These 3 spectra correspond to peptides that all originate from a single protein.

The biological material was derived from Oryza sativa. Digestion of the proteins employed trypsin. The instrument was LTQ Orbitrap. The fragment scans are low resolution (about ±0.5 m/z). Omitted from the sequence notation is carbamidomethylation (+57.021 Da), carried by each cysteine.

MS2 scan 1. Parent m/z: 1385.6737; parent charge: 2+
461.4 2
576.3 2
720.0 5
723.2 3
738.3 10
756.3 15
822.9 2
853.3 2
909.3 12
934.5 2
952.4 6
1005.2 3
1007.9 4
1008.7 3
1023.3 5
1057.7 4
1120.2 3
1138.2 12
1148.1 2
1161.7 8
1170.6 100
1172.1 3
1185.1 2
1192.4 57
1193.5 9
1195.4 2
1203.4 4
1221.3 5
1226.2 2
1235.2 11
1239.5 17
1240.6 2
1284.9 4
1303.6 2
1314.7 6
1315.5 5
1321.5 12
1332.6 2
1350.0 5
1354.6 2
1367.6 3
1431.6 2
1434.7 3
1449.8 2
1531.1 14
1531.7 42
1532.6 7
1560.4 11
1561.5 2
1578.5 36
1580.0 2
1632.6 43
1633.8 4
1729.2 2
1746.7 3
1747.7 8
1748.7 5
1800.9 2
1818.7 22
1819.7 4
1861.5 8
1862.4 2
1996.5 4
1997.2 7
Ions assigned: 723.2 y(7) | 909.3 y(9) | 1192.4 y(12) | 1321.5 y(13) | 1434.7 y(14) | 1531.7 y(15) | 1632.6 y(16) | 1747.7 y(17) | 1818.7 y(18) | 1007.9 y(20)^2+ | 1057.7 y(21)^2+ | 1170.6 y(23)^2+ | 1235.2 y(24)^2+ | 756.3 b(7) | 853.3 b(8) | 952.4 b(9) | 1023.3 b(10) | 1138.2 b(11) | 1239.5 b(12) | 1449.8 b(14) | 1578.5 b(15) | 1746.7 b(17) | 1303.6 y(13)-H2O | 738.3 b(7)-H2O | 934.5 b(9)-H2O | 1120.2 b(11)-H2O | 1221.3 b(12)-H2O | 1431.6 b(14)-H2O | 1560.4 b(15)-H2O | 1193.5 y(12) M+1 | 1240.6 b(12) M+1 | 1532.6 y(15) M+1 | 1561.5 b(15)-H2O M+1 | 1633.8 y(16) M+1 | 1748.7 y(17) M+1 | 1819.7 y(18) M+1
Peptide matches:
- TTVEPEVPVADTPLEPADSVFDISGGK (confidence 0.99)

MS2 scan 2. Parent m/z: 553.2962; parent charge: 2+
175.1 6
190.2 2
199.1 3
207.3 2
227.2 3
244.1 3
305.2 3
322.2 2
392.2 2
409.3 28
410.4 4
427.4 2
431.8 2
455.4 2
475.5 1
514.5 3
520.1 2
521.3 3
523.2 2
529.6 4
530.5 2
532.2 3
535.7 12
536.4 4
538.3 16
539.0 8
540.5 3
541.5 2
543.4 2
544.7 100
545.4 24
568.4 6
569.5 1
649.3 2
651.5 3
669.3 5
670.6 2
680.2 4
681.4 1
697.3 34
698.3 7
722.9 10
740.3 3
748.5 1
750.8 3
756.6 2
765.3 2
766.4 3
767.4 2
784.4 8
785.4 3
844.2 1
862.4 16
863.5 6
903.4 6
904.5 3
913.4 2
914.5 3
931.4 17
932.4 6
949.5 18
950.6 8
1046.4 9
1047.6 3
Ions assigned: 175.1 y(1) | 322.2 y(2) | 409.3 y(3) | 538.3 y(4) | 651.5 y(5) | 862.4 y(7) | 431.8 y(7)^2+ | 949.5 y(8) | 244.1 b(2) | 455.4 b(4) | 568.4 b(5) | 697.3 b(6) | 784.4 b(7) | 931.4 b(8) | 305.2 y(2)-NH3 | 392.2 y(3)-NH3 | 521.3 y(4)-NH3 | 227.2 b(2)-NH3 | 766.4 b(7)-H2O | 914.5 b(8)-NH3 | 544.7 parent-H2O^2+ | 410.4 y(3) M+1 | 569.5 b(5) M+1 | 698.3 b(6) M+1 | 785.4 b(7) M+1 | 863.5 y(7) M+1 | 950.6 y(8) M+1
Peptide matches:
- RSPNLESFR (confidence 0.99)

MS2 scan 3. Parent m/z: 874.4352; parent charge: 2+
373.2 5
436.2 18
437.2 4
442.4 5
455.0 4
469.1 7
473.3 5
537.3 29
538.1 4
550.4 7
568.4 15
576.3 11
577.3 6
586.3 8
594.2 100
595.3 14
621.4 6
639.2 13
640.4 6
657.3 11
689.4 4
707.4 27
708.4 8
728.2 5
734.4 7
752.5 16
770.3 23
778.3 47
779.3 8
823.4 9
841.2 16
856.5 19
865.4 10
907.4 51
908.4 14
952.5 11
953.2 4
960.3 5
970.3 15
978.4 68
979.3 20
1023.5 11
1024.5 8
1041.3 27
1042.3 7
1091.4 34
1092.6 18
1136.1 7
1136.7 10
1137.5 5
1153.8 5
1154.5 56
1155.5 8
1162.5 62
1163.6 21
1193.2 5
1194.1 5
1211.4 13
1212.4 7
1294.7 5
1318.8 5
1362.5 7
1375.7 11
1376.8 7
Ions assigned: 436.2 y(3) | 537.3 y(4) | 594.2 y(5) | 707.4 y(6) | 778.3 y(7) | 907.4 y(8) | 978.4 y(9) | 1091.4 y(10) | 1162.5 y(11) | 1318.8 y(13) | 1375.7 y(14) | 373.2 b(4) | 586.3 b(7) | 657.3 b(8) | 770.3 b(9) | 841.2 b(10) | 970.3 b(11) | 1041.3 b(12) | 1154.5 b(13) | 1211.4 b(14) | 576.3 y(5)-H2O | 689.4 y(6)-H2O | 960.3 y(9)-H2O | 469.1 b(6)-H2O | 568.4 b(7)-H2O | 639.2 b(8)-H2O | 752.5 b(9)-H2O | 823.4 b(10)-H2O | 952.5 b(11)-H2O | 1023.5 b(12)-H2O | 1294.7 b(15)-H2O | 865.4 parent-H2O^2+ | 437.2 y(3) M+1 | 538.1 y(4) M+1 | 595.3 y(5) M+1 | 640.4 b(8)-H2O M+1 | 708.4 y(6) M+1 | 779.3 y(7) M+1 | 908.4 y(8) M+1 | 979.3 y(9) M+1 | 1024.5 b(12)-H2O M+1 | 1042.3 b(12) M+1 | 1092.6 y(10) M+1 | 1155.5 b(13) M+1 | 1163.6 y(11) M+1 | 1212.4 b(14) M+1 | 1376.8 y(14) M+1
Peptide matches:
- IGSDGGVALAEALGTCTR (confidence 0.99)

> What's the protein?
Os05g0543200 protein (Os05g0543200, Q0DGA7).

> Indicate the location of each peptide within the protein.
TTVEPEVPVADTPLEPADSVFDISGGK (106-132), RSPNLESFR (297-305), IGSDGGVALAEALGTCTR (311-328).

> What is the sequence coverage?
Residues covered: 54; residues in the protein: 544; coverage: 10%.